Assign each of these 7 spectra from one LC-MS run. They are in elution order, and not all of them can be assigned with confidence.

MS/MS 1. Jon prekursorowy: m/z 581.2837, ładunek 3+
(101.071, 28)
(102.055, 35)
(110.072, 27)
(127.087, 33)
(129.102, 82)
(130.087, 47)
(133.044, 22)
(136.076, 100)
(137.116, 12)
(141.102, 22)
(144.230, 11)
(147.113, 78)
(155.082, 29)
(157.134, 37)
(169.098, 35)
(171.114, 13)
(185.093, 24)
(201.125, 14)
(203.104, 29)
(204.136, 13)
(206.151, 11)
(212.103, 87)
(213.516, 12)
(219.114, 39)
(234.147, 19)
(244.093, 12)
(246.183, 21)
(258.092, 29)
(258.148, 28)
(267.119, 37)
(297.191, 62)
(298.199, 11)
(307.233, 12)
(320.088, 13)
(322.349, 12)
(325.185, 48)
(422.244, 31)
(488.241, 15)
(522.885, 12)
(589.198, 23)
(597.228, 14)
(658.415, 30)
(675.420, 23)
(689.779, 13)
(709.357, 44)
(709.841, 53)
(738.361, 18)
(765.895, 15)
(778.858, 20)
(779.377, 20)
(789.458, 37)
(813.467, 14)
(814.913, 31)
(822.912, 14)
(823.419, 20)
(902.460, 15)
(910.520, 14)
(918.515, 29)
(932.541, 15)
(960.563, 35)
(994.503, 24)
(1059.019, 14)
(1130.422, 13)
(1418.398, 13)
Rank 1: PGGLPC(cam)QNEMNRIQK (probable, 90%)
Calculated mass: 1740.8400 Da | Taxon: Homo sapiens | Residues the ladder does not order: C6-Q14
Fragment matches:
101.071,immonium Q
102.055,immonium E
127.087,a2
129.102,y1-H2O
130.087,y1-NH3
133.044,immonium C(cam)
147.113,y1
155.082,b2
212.103,b3
258.148,y2-NH3
297.191,a4
325.185,b4
422.244,b5
822.912,y14^2
823.419,y14^2 isotope

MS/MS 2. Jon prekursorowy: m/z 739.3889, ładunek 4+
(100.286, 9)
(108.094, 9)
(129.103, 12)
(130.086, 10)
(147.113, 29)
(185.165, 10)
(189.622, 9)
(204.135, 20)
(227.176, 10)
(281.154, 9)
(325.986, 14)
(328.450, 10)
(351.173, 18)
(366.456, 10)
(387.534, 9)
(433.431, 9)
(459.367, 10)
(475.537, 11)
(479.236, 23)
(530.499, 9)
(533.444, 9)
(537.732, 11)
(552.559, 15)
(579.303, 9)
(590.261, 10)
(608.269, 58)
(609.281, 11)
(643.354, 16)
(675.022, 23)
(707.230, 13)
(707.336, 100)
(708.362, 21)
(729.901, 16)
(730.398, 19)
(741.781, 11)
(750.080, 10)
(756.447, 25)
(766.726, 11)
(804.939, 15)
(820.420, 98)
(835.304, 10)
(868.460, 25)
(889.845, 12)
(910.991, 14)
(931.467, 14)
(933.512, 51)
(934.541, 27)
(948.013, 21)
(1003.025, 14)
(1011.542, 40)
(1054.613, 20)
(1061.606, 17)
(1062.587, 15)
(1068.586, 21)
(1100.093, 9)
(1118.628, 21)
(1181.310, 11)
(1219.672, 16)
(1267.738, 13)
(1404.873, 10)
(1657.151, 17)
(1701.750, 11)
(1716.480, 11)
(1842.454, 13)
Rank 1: EQRERIPRADELNQTGQILVEQM(ox)GK (probable, 90%)
Calculated mass: 2953.5040 Da | Taxon: Homo sapiens | Residues the ladder does not order: E1-Q14, T15-Q17
Fragment matches:
129.103,y1-H2O
130.086,y1-NH3
147.113,y1
204.135,y2
351.173,y3
479.236,y4
579.303,b14^3
590.261,y5-H2O
608.269,y5
707.336,y6
820.420,y7
868.460,b14^2
933.512,y8
1118.628,b9-H2O

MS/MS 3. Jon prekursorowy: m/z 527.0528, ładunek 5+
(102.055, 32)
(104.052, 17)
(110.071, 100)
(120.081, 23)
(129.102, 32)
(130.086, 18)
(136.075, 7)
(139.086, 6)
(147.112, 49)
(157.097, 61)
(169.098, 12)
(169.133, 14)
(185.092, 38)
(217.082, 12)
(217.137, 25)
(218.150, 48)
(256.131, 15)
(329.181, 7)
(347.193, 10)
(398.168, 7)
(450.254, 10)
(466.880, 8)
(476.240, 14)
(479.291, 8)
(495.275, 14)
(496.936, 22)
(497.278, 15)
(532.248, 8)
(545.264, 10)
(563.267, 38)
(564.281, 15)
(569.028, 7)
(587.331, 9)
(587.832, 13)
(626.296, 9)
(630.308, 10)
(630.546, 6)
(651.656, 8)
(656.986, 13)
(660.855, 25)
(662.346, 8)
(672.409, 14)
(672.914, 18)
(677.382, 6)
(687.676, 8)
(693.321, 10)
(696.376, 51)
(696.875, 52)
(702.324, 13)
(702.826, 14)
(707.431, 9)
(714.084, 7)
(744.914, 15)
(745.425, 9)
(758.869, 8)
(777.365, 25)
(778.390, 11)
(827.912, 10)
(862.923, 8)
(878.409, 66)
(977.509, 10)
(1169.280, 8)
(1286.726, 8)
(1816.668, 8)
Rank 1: IMNHEERFQFPSHVTDVSEEAK picked at isotope +1 (probable, 90%)
Calculated mass: 2629.2231 Da | Taxon: Homo sapiens | Residues the ladder does not order: I1-V14
Fragment matches:
102.055,immonium E
104.052,immonium M
110.071,immonium H
120.081,immonium F
129.102,y1-H2O
130.086,y1-NH3
147.112,y1
217.137,a2
218.150,y2
329.181,y3-H2O
347.193,y3
476.240,y4
545.264,y5-H2O
563.267,y5
662.346,y6
777.365,y7
878.409,y8

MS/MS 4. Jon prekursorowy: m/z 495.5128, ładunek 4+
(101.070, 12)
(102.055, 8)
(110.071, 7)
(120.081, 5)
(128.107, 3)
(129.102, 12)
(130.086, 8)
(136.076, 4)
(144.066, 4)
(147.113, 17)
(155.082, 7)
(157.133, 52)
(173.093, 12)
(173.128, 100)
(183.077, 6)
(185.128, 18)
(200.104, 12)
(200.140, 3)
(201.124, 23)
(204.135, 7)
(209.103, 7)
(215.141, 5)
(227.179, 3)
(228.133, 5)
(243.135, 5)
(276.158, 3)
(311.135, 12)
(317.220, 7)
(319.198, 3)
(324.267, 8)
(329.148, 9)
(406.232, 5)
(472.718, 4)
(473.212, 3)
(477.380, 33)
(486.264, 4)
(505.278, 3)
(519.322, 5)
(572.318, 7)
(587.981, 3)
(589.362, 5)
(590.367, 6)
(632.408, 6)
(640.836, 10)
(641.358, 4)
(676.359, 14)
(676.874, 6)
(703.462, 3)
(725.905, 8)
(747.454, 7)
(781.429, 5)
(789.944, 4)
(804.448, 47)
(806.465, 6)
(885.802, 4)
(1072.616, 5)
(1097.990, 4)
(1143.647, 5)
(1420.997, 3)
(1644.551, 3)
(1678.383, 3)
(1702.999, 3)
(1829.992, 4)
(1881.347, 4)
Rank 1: SLEAQVAHADQQLRDLGK (probable, 90%)
Calculated mass: 1978.0232 Da | Taxon: Homo sapiens | Residues the ladder does not order: S1-L2, E3-Q5, A9-D15
Fragment matches:
101.070,immonium Q
102.055,immonium E
110.071,immonium H
129.102,y1-H2O
130.086,y1-NH3
147.113,y1
173.128,a2
201.124,b2
204.135,y2
311.135,int EAQ-H2O
317.220,y3
329.148,int EAQ
572.318,y10^2
640.836,y11^2
676.359,y12^2
725.905,y13^2

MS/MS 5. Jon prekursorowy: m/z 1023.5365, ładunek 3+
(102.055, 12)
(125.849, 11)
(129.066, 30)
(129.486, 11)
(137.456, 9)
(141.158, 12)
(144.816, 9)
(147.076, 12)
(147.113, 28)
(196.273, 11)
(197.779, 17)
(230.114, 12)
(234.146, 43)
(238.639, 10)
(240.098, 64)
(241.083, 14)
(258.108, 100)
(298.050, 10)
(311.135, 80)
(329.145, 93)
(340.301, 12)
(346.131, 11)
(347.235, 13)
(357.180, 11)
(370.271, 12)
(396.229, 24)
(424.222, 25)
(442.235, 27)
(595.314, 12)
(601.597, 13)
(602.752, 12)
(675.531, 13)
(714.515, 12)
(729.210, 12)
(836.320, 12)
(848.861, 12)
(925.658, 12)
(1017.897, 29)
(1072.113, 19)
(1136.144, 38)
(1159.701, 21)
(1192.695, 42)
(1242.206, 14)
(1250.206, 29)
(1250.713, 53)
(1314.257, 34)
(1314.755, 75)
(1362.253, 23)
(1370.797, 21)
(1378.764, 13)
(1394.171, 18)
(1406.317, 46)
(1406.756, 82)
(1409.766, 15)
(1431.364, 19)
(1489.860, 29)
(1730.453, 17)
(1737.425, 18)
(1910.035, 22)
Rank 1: EQALQDLQQQRQLNTDLELRATELSK (probable, 90%)
Calculated mass: 3067.5898 Da | Taxon: Homo sapiens | Residues the ladder does not order: E1-Q2, Q5-T22
Fragment matches:
102.055,a1
147.113,y1
230.114,a2
234.146,y2
238.639,y4^2
240.098,b2-H2O
241.083,b2-NH3
258.108,b2
311.135,b3-H2O
329.145,b3
347.235,y3
357.180,int LQD
424.222,b4-H2O
442.235,b4

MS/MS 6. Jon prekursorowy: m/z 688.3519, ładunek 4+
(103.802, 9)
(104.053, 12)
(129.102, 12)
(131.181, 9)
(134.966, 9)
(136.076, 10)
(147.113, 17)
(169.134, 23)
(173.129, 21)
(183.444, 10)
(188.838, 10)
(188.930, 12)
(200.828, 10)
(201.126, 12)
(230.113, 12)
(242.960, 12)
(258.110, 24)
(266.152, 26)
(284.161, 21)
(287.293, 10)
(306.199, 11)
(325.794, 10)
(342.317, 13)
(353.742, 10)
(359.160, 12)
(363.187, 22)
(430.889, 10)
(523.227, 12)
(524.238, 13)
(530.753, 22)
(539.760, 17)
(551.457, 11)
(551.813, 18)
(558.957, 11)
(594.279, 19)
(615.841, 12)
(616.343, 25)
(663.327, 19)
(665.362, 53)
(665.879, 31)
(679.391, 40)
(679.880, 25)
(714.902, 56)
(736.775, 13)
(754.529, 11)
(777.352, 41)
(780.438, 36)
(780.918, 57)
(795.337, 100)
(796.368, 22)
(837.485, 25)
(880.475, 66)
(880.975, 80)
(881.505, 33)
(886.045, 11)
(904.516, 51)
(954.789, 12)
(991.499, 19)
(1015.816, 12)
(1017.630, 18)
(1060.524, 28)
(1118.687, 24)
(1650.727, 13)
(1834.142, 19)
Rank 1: N(deam)GNHVANSPVSIMVVQSEIGDARRAK (likely, 80%) or NGN(deam)HVANSPVSIMVVQSEIGDARRAK (unlikely, 10%)
The site of the modification is ambiguous.
Taxon: Homo sapiens
Fragment matches (best match):
104.053,immonium M
129.102,y1-H2O
147.113,y1
201.126,y2-NH3
266.152,int SPV-H2O
284.161,int SPV
523.227,b5
530.753,b11-H2O^2
539.760,b11^2
551.813,y10^2
615.841,y11^2
665.362,y12^2
714.902,y13^2
795.337,b8
880.475,y16^2
880.975,y16^2 isotope

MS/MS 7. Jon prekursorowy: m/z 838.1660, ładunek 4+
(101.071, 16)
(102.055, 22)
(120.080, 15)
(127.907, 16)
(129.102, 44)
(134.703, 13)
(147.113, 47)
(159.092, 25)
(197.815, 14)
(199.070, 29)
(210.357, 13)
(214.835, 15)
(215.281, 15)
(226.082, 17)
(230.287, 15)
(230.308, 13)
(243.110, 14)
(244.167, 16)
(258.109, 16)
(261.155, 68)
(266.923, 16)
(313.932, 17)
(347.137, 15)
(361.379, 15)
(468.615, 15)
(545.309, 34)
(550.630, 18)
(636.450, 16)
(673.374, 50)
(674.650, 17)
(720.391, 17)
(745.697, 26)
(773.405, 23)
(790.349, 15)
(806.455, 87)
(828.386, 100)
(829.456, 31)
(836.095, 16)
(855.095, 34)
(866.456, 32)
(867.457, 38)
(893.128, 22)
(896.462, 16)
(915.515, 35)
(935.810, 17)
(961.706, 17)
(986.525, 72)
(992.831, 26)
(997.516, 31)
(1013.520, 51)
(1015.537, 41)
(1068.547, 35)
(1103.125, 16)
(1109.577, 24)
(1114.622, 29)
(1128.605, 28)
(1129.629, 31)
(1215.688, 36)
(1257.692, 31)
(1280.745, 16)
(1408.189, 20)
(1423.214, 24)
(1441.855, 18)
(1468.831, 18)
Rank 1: NRTENSERERDVYEELLTQAEIQGNINK picked at isotope +1 (possible, 50%) or N(deam)RTENSERERDVYEELLTQAEIQGNINK (unlikely, 5%)
A deamidated peptide is hard to tell from a heavier isotope of the unmodified one.
Fragment matches (best match):
101.071,immonium Q
102.055,immonium E
129.102,y1-H2O
147.113,y1
261.155,y2
545.309,y5
673.374,y6
745.697,b18^3
986.525,y9

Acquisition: Sample source (organism): Homo sapiens. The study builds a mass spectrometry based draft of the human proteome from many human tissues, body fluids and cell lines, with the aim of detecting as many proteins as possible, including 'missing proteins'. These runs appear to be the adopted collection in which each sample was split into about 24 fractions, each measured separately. Digested with trypsin. Fragmentation was done with HCD.